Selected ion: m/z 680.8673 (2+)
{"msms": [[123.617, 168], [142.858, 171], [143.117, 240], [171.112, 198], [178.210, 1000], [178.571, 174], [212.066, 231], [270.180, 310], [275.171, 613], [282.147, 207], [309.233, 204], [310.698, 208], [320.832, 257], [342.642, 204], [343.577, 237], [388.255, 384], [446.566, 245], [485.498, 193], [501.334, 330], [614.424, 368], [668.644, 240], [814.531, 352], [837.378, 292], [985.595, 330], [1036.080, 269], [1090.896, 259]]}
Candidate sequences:
1. NNM[Oxidation]GNSLLLIGAK | secure, 99%
Modifications: oxidation on M3
Bonds covered: 6 of 12
Neutral mass: 1359.720 Da
Peaks accounted for: 275.171 y3, 388.255 y4, 614.424 y6, 814.531 y8, 501.334 y5, 985.595 y10, 212.066 b2-NH3

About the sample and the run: Digested with trypsin. Fragment spectra were generated by HCD and measured on Orbitrap Fusion Lumos.